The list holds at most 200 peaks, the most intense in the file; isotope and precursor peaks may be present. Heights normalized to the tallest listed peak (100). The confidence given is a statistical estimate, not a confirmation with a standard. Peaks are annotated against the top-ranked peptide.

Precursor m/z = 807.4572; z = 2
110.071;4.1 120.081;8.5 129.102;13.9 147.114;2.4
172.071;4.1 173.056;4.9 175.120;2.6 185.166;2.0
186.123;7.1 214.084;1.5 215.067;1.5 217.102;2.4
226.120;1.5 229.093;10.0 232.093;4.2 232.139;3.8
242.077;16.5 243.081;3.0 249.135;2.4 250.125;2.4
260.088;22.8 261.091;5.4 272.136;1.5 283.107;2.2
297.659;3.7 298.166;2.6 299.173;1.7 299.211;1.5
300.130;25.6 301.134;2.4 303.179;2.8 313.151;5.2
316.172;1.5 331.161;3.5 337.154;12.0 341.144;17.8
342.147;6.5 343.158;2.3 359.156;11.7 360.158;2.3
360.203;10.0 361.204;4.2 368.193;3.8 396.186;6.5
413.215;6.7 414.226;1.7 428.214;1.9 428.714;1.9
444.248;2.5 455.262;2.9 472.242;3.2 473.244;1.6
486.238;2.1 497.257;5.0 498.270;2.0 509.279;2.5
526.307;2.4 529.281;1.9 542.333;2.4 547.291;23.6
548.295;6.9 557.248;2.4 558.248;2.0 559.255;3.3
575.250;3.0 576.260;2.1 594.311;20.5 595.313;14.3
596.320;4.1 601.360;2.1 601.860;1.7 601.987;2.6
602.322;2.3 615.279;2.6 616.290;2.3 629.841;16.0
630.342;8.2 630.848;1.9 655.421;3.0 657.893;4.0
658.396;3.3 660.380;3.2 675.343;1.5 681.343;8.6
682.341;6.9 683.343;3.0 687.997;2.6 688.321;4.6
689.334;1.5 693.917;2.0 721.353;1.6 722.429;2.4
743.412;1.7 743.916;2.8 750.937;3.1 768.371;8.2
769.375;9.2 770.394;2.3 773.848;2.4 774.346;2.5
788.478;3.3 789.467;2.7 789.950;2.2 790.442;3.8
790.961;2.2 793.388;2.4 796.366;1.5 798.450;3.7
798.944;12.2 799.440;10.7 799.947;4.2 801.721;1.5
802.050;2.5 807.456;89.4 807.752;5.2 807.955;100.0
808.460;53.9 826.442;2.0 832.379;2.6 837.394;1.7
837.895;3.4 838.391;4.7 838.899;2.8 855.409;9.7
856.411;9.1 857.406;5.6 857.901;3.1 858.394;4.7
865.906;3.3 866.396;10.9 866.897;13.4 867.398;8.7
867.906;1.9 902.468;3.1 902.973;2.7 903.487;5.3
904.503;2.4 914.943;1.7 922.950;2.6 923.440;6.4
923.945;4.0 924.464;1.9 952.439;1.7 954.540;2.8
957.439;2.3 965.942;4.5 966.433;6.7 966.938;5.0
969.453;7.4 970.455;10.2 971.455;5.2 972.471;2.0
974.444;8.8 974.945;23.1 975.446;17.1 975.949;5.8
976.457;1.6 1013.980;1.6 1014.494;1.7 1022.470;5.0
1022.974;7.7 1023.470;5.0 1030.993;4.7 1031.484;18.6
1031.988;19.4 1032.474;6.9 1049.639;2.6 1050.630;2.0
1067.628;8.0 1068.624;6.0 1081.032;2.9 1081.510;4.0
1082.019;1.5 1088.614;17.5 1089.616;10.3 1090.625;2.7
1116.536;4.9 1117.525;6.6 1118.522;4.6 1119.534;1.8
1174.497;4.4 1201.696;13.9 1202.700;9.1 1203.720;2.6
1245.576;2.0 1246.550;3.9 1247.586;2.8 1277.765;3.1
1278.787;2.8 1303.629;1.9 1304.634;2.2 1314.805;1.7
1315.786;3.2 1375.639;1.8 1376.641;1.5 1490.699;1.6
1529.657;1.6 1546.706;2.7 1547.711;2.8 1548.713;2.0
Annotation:
807.955,prec++ isotope
807.456,prec++
808.460,prec++ 2nd isotope
300.130,b4
547.291,y5
1088.614,y10
1201.696,y11
129.102,y1-H2O
798.944,prec-NH3++
337.154,y3
799.440,prec-NH3++ isotope
1089.616,y10 isotope
229.093,b3
1202.700,y11 isotope
1067.628,b11
548.295,y5 isotope
413.215,b5
396.186,b5-NH3
1068.624,b11 isotope
903.487,y8
799.947,prec-NH3++ 2nd isotope
172.071,b2
657.893,y12++
798.450,prec-H2O++
788.478,y7
658.396,y12++ isotope
660.380,y6
1277.765,b13
954.540,b10
1090.625,y10 2nd isotope
509.279,b6-NH3
526.307,b6
147.114,y1
301.134,b4 isotope
250.125,y2
283.107,b4-NH3
601.360,y11++
826.442,b9
529.281,y5-H2O
601.860,y11++ isotope
1314.805,y12
299.173,GGAI internal
272.136,a4
299.211,LGK internal
Likeliest peptide: NGGAILGKDKLPISCK
Probability correct: 0.99
Mods: none
Calculated mass: 1612.8971 Da
Mass error: +1.7 ppm
Intensity explained: 41%
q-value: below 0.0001
From protein: Band 7 protein (Amuc_1175, B2URB5)
Taxon: Akkermansia muciniphila
Residues whose order the peaks leave open: N1-G2, G7-K8, P12-I13
Likely interfering peptide: DGSVICIGKGNEEFNSSSPHGAGR [z=3] - b2 173.056, y1 175.120, y2 232.139, b3 260.088, y3 303.179, b4 359.156, b5 472.242, y5 497.257, b6 575.250, y6 594.311, y7 681.343, y8 768.371, y9 855.409, y10 969.453

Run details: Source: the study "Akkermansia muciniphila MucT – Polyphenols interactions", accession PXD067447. In terms of species, the sample is from Akkermansia muciniphila ATCC BAA-835. Sample conditions: strain: MucT (ATCC BAA-835); material: cells; medium: basal medium; treatment: vehicle control; time: 12 h. Enzymatic digestion was performed using trypsin. Mass spectrometer: Orbitrap Exploris 480. Fragmentation method: HCD.